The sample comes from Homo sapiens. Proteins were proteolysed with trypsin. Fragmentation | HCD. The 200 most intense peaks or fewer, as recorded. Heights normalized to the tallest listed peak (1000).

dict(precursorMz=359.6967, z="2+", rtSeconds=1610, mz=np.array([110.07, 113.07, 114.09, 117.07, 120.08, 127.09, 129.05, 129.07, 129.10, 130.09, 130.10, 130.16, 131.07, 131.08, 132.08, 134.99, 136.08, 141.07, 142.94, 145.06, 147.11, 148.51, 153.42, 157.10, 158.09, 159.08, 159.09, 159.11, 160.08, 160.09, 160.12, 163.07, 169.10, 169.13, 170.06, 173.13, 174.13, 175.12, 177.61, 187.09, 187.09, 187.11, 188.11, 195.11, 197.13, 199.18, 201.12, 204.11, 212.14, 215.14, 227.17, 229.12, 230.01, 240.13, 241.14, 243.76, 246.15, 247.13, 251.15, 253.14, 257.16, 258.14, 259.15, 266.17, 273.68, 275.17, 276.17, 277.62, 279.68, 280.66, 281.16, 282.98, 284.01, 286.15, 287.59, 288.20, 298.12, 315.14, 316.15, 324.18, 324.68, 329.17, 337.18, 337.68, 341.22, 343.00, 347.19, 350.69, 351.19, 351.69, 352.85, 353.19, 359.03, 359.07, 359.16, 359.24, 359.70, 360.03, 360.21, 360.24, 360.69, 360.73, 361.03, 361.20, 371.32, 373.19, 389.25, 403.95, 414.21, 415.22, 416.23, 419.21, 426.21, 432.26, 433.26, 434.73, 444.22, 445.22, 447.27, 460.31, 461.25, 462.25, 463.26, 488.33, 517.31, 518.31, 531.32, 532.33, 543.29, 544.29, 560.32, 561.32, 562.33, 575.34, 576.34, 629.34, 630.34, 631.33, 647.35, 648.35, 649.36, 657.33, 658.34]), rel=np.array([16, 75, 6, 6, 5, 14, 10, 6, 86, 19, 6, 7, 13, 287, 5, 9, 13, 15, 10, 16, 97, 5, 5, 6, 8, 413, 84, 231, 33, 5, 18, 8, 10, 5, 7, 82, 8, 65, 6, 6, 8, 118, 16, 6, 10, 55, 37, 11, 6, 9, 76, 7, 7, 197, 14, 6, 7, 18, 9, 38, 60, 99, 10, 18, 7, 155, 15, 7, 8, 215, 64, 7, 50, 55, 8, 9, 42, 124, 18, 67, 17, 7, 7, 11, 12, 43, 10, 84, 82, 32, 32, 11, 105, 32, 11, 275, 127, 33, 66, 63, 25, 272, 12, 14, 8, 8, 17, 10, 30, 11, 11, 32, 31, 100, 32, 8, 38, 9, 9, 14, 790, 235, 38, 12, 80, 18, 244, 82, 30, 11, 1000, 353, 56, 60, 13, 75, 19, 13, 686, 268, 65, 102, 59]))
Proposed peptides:
* ASVWQK	0.98
Modified residues: none
Chemical formula: C33H51N9O9
Calculated monoisotopic mass: 717.3810 Da
Mass error: -3.0 ppm
Cleavages seen: 5 of 5
Source protein: Guanine nucleotide-exchange factor SEC12 (PREB, Q9HCU5)
Location: 219-224
Taxon: Homo sapiens
Precursor neutral mass: 717.379 Da
Fragment matches: 129.10: y1-H2O; 130.09: y1-NH3; 130.10: y1-H2O 13C; 131.08: a2; 132.08: a2 13C; 141.07: b2-H2O; 147.11: y1; 159.08: b2; 159.09: W immonium; 159.11: internal SV-CO; 160.08: b2 13C; 160.09: W immonium 13C; 160.12: internal SV-CO 13C; 169.10: internal SV-H2O; 187.11: internal SV; 188.11: internal SV 13C; 240.13: b3-H2O; 241.14: b3-H2O 13C; 257.16: y2-H2O; 258.14: b3; 259.15: b3 13C; 275.17: y2; 276.17: y2 13C; 280.66: y4²⁺; 281.16: y4²⁺ 13C; 286.15: internal VW; 315.14: internal WQ; 316.15: internal WQ 13C; 324.18: y5²⁺; 324.68: y5²⁺ 13C; 350.69: prec-H2O²⁺; 359.70: prec²⁺; 373.19: internal SVW; 414.21: internal VWQ; 415.22: internal VWQ 13C; 416.23: a4; 426.21: b4-H2O; 444.22: b4; 461.25: y3; 462.25: y3 13C; 463.26: y3 13C2; 543.29: y4-NH3; 544.29: y4-NH3 13C; 560.32: y4; 561.32: y4 13C; 562.33: y4 13C2; 629.34: y5-H2O; 647.35: y5; 648.35: y5 13C; 649.36: y5 13C2